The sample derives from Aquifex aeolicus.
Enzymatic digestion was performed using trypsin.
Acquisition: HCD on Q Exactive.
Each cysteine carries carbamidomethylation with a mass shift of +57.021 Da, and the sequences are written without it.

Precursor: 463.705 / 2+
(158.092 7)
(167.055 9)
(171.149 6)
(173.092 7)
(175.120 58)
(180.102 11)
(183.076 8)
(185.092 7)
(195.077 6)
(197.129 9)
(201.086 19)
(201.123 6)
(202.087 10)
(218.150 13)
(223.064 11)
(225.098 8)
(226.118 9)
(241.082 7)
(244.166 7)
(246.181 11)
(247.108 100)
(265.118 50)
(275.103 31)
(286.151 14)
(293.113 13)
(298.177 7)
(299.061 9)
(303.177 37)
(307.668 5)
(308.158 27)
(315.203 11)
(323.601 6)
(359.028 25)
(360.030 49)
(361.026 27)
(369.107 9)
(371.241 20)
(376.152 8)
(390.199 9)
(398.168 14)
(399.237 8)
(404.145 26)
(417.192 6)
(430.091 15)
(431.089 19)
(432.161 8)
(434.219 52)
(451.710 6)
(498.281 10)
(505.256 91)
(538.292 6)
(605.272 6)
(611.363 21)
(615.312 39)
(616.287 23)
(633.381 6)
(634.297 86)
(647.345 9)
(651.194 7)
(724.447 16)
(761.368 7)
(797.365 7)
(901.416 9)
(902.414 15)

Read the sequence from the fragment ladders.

The neutral mass of the precursor (m/z 463.705, 2+) is 925.395 Da.

From a start of water plus a proton (19.018), the y ions read from the C-terminal end:
y1 175.120: +156.102 = R
y2 303.177: +128.057 = Q
y3 434.219: +131.042 = M
y4 505.256: +71.037 = A
y5 634.297: +129.041 = E
y6 797.365: +163.068 = Y
The last y ion falls 129.04 short of MH+, which corresponds to E

The peptide assignment is EYEAMQR, for which the calculated mass is 925.396 Da.

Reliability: confident, 99%
Assigned peaks: 505.256 [y4]; 634.297 [y5]; 175.120 [y1]; 434.219 [y3]; 265.118 [a2]; 303.177 [y2]; 275.103 [b2-H2O]; 404.145 [b3-H2O]; 616.287 [y5-H2O]; 201.086 [int(EA)]; 286.151 [y2-NH3]; 293.113 [b2]; 183.076 [int(EA-H2O)]; 173.092 [int(EA-CO)]; 797.365 [y6]; 158.092 [y1-NH3]; 417.192 [y3-NH3]